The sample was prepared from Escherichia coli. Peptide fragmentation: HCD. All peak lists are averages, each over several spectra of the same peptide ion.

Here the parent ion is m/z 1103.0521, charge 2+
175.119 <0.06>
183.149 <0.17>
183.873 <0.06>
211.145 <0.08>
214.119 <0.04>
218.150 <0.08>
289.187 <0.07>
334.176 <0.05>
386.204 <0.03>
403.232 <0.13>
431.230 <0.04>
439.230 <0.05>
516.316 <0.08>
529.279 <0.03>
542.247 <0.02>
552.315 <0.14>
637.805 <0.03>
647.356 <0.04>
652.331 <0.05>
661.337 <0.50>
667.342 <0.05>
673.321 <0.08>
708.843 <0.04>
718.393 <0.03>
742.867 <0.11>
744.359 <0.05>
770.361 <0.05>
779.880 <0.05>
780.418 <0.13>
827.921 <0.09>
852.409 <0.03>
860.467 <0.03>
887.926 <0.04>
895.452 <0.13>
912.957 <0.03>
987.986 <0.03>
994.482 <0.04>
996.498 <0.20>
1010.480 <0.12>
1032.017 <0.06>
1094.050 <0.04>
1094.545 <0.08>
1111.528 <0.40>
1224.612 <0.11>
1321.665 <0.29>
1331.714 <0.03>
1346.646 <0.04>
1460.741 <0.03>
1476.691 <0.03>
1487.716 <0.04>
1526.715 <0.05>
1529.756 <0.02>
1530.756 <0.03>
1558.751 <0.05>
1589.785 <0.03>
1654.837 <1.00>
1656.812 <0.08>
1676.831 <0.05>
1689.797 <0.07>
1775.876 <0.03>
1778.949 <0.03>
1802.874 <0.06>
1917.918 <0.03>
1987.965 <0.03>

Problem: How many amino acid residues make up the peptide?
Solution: Length: 22 residues.

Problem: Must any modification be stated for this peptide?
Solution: No, there is none to report.

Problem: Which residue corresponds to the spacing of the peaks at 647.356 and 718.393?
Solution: Gap: 71.037 | Match: alanine (A) | Residue mass: 71.037

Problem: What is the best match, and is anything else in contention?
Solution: AAAPAFSEESIRDAAAMINAAK
Probability: 0.99
Runners-up: none

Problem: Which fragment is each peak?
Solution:
m/z 214.119: b3
m/z 218.150: y2
m/z 289.187: y3
m/z 386.204: y4-NH3
m/z 403.232: y4
m/z 516.316: y5
m/z 529.279: b6
m/z 647.356: y6
m/z 673.321: b13++
m/z 708.843: b14++
m/z 718.393: y7
m/z 744.359: b15++
m/z 779.880: b16++
m/z 860.467: y9
m/z 987.986: y19-NH3++
m/z 994.482: b20++
m/z 996.498: y19++
m/z 1032.017: y20++
m/z 1094.050: precursor-H2O++
m/z 1094.545: precursor-NH3++
m/z 1331.714: y13
m/z 1487.716: b15
m/z 1530.756: a16
m/z 1558.751: b16
m/z 1589.785: y15
m/z 1676.831: y16
m/z 1689.797: b17
m/z 1802.874: b18
m/z 1987.965: b20